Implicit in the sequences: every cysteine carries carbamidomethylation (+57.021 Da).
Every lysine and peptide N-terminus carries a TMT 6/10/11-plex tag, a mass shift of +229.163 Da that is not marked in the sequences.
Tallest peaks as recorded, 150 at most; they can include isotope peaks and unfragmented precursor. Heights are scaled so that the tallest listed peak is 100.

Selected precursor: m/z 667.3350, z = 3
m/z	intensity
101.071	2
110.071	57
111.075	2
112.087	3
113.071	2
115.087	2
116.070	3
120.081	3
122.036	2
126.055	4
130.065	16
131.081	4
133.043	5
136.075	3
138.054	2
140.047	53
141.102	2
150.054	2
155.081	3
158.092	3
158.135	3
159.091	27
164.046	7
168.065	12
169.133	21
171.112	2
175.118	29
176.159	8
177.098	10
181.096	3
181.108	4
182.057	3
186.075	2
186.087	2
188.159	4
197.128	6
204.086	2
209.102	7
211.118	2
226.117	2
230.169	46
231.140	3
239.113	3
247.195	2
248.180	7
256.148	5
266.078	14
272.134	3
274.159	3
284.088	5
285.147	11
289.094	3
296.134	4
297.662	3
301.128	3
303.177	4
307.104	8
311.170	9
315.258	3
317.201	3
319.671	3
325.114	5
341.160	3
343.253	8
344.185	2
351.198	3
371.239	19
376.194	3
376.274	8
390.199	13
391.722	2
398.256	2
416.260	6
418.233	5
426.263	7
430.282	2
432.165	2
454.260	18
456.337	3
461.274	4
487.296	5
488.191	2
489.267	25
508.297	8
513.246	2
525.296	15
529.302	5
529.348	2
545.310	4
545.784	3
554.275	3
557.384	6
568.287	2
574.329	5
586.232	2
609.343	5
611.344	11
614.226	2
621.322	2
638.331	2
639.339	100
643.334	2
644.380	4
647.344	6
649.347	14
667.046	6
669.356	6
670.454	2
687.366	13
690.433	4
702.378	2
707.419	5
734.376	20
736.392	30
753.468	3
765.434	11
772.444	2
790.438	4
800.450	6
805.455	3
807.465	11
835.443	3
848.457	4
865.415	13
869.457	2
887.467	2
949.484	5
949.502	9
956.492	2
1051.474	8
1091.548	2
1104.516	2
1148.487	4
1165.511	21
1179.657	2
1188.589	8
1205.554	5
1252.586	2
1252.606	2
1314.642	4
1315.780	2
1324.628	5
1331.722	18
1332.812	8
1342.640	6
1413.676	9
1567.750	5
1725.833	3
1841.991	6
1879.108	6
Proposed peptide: SHANPVNWMSTGSLNR (confidence 99%)
Error: -3.3 ppm
Bond coverage: 11 of 15
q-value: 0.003
Source protein: EGF-like domain-containing protein (NEMVEDRAFT_v1g197168, A7RHD9)
Species: Nematostella vectensis
Measured neutral mass: 1998.983 Da
Explained peaks: 110.071 [H immonium] | 111.075 [H immonium iso1] | 112.087 [R-NH3 immonium] | 158.092 [y1-NH3] | 159.091 [W immonium] | 175.118 [y1] | 230.169 [whole tag] | 272.134 [y2-NH3] | 311.170 [b4-H2O 2+] | 317.201 [b1] | 418.233 [b6 2+] | 426.263 [a2] | 432.165 [NWM internal] | 454.260 [b2] | 525.296 [b3] | 611.344 [a4] | 621.322 [b4-H2O] | 639.339 [b4] | 647.344 [y6] | 734.376 [y7] | 736.392 [b5] | 865.415 [y8] | 949.502 [b7]

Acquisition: In terms of species, the sample is from Nematostella vectensis. Recorded for this sample: material: decellularized mesoglea (extracellular matrix). Enzymatic digestion was performed using trypsin. Acquisition was done on Q Exactive.